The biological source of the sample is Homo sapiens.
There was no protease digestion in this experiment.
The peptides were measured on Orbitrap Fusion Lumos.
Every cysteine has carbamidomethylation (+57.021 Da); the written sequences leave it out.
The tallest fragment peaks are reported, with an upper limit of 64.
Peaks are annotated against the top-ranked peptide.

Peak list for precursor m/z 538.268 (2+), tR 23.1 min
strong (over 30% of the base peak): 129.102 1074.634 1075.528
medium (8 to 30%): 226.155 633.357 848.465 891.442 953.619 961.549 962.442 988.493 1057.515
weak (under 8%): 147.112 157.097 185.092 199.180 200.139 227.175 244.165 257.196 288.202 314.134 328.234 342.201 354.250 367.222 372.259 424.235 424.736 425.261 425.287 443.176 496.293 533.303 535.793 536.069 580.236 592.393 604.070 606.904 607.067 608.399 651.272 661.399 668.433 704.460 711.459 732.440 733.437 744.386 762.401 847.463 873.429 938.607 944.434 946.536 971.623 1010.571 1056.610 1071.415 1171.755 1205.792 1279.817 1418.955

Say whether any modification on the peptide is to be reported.
Modifications to report: none.

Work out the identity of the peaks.
288.202 y2 | 425.261 y3 | 496.293 y4 | 633.357 y5 | 762.401 y6 | 891.442 y7 | 988.493 y8 | 185.092 b2 | 314.134 b3 | 443.176 b4 | 580.236 b5 | 651.272 b6 | 944.434 b8 | 744.386 y6-H2O | 873.429 y7-H2O | 157.097 a2 | 1075.528 parent

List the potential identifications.
SPEEHAHRL
Certainty: 99%
Probable second peptide in the scan: ILDAKTREK, charge 2, m/z 537.32; its peaks: 147.112 y1 | 227.175 b2 | 342.201 b3 | 533.303 y4 | 661.399 y5 | 732.440 y6 | 847.463 y7